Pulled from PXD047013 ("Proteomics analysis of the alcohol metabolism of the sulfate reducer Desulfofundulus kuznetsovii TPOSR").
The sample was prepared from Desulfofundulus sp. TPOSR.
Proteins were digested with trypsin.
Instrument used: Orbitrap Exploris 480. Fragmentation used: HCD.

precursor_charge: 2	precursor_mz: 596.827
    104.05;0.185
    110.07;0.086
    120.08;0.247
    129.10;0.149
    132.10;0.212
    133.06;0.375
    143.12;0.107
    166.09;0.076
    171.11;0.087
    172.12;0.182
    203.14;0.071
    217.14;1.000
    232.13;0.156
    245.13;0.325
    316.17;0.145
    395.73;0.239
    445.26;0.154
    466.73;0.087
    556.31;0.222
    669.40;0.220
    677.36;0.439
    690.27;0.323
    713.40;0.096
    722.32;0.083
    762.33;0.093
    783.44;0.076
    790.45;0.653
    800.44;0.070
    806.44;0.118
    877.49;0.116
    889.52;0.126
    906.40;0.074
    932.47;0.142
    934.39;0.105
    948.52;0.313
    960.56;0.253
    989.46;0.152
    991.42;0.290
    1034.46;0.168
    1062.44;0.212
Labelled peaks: a2 at 217.14 | b2 at 245.13 | y9 at 948.52 | immonium F at 120.08 | immonium M at 104.05 | b3 at 316.17 | y7 at 806.44 | y8 at 877.49 | y1 at 166.09 | b8 at 800.44
Ranking:
- MIAAGEKVINF (confidence 0.99)
Chemical formula: C54H89N13O15S; Intensity explained: 32%; Protein: Aminotransferase (SAMN02745219_00479, A0A1M6BQT0); Position in protein: 25-35; Residues whose order the peaks leave open: M1-I2, G5-V8, I9-N10